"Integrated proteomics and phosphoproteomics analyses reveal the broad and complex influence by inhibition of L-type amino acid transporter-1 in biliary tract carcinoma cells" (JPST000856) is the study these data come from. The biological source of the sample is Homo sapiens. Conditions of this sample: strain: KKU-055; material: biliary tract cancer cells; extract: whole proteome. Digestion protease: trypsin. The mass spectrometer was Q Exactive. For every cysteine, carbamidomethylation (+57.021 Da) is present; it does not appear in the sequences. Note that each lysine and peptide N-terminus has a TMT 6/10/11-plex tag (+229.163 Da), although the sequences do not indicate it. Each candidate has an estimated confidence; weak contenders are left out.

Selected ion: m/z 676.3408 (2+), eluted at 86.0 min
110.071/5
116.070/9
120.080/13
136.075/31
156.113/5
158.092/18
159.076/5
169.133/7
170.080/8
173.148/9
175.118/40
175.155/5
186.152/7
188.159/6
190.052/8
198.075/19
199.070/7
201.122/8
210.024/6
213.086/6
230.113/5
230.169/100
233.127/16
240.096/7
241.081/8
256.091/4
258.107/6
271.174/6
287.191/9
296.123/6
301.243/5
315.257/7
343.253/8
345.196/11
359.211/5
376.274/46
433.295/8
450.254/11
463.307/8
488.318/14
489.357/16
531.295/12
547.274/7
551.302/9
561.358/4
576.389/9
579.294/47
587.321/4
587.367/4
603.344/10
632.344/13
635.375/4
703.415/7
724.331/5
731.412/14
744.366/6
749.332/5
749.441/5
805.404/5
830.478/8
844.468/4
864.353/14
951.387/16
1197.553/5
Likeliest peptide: MGESDDSILR (very strong, 99%)
Mods: only the fixed ones
Precursor mass error: +1.4 ppm
Organism: Homo sapiens
Residues whose order the peaks leave open: M1-E3, S4-D5
Fragment matches:
158.092	y1-NH3
175.118	y1
230.169	whole tag
271.174	y2-NH3
488.318	y4
547.274	b3
603.344	y5
749.332	b5
805.404	y7
864.353	b6
951.387	b7